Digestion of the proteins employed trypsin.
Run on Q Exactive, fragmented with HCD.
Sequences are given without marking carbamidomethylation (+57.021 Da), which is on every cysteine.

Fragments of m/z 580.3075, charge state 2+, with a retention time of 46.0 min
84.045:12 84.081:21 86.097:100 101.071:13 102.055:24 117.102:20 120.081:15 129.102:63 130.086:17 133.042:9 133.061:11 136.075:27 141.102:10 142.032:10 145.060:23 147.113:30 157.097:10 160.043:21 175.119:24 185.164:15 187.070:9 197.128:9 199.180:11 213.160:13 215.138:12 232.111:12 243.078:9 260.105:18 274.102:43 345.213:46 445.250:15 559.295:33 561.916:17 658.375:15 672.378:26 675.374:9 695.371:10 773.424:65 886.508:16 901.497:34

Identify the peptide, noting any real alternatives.
SGEITLNGAAAR [0.99]

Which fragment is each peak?
84.045: immonium E-H2O
86.097: immonium L/I
102.055: immonium E
145.060: b2+
175.119: y1+
274.102: b3+
445.250: y5+
559.295: y6+
672.378: y7+
773.424: y8+
886.508: y9+

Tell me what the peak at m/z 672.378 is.
That peak, m/z 672.378, is y7+: the last 7 residues (LNGAAAR), charge 1+.

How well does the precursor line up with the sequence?
With a calculated m/z of 580.3069, the error comes to +1.0 ppm.

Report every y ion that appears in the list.
y1, y5, y6, y7, y8 and y9.